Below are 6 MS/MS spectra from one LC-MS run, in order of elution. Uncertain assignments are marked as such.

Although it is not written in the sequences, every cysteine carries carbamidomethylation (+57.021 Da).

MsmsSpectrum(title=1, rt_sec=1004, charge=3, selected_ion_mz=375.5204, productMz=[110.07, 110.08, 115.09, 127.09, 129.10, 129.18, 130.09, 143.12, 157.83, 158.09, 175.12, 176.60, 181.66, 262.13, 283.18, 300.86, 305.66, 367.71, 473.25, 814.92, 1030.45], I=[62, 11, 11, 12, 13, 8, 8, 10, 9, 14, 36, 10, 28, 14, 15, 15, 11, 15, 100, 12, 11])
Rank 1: no reliable match

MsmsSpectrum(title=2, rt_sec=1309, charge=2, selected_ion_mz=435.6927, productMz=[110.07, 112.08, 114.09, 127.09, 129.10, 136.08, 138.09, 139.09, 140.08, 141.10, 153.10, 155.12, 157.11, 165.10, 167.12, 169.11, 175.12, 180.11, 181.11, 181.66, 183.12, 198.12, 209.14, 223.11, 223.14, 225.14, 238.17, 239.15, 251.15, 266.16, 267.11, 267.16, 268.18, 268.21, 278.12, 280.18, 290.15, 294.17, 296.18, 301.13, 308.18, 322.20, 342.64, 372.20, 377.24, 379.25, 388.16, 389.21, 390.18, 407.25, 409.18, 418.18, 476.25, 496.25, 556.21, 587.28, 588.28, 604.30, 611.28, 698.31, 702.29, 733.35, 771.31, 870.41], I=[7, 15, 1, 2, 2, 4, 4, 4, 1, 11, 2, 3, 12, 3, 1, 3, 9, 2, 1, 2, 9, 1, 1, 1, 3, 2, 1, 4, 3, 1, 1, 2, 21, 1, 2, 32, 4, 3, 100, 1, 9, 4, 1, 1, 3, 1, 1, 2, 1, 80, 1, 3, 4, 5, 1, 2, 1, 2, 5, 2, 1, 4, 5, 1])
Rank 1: VCDGTYR
How sure: 75%
Not ruled out: something unlisted [25%]
Marked peaks: 175.12 = y1 +R | 496.25 = y4 +GTY | 611.28 = y5 +D | 771.31 = y6 +C | 157.11 = y1-H2O | 136.08 = Y immonium

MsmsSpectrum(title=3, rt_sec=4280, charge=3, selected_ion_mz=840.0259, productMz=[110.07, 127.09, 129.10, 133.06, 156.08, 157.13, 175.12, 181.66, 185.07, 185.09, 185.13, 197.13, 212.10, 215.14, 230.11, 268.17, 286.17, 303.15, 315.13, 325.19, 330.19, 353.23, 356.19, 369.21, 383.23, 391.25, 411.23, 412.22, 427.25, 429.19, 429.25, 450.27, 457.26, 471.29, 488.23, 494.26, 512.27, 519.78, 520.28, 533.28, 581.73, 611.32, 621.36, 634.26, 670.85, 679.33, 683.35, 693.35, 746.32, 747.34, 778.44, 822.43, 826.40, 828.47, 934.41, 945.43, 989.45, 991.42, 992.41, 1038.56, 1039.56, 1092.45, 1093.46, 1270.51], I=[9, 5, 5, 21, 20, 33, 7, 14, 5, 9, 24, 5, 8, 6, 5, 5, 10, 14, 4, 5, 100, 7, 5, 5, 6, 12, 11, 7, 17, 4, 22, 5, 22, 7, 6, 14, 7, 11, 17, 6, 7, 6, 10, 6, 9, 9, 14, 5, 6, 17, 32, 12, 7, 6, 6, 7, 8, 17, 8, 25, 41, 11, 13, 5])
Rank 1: none found

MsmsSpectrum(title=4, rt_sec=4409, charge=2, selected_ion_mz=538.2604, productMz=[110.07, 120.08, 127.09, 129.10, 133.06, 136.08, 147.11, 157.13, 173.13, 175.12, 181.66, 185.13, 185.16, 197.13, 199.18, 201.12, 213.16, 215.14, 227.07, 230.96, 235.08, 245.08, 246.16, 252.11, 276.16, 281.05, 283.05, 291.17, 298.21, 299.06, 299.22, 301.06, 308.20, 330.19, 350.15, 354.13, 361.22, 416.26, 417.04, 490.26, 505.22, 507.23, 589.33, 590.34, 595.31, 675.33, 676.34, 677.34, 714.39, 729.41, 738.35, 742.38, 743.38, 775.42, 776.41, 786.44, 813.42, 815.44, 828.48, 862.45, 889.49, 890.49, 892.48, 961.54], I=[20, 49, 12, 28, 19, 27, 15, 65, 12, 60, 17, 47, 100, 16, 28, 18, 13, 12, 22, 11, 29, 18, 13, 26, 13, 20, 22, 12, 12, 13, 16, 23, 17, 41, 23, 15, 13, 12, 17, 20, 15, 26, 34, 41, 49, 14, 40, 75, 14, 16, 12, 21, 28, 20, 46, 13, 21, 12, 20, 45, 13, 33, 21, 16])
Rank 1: no reliable match

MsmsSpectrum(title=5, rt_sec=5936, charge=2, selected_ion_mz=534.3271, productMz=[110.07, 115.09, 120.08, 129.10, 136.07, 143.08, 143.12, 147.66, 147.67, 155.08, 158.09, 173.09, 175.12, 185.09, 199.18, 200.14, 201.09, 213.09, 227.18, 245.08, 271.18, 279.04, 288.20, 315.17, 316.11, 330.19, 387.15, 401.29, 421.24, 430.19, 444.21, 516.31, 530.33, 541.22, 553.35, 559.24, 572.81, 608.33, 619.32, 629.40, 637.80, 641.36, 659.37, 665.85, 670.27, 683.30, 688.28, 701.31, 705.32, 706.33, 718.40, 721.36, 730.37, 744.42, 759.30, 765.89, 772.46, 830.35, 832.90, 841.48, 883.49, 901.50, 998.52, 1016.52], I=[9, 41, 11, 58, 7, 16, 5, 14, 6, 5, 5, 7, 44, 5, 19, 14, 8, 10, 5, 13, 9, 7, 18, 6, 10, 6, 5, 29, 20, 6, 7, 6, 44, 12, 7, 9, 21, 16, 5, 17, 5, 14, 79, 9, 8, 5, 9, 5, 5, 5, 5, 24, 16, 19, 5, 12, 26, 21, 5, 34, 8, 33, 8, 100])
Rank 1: no confident match
Part of the spectrum fits: AAEDAKDEIEELLR, 3+, precursor 534.61. Ions: 143.08 = b2 | 175.12 = y1 | 288.20 = y2 | 387.15 = b4 | 401.29 = y3 | 530.33 = y4 | 659.37 = y5 | 701.31 = b7 | 772.46 = y6 | 830.35 = b8 | 901.50 = y7 | 1016.52 = y8

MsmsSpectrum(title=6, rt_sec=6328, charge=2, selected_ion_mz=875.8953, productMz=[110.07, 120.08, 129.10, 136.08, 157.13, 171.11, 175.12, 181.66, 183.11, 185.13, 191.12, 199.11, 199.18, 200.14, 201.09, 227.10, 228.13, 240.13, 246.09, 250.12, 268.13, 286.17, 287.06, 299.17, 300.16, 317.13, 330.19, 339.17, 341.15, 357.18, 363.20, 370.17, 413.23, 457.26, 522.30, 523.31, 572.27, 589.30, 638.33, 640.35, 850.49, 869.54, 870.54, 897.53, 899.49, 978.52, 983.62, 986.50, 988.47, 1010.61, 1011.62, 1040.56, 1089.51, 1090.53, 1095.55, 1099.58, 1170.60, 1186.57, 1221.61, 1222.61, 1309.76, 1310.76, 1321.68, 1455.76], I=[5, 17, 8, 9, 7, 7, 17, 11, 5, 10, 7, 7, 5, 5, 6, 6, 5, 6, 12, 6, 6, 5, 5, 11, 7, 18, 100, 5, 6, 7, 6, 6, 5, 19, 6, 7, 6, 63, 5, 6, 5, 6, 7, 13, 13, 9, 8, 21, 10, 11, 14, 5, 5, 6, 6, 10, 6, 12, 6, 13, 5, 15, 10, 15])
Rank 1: not identified

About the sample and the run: The sample analysed here came from Mycobacterium tuberculosis H37Rv. Digestion was done with trypsin. Which instrument? Orbitrap Eclipse.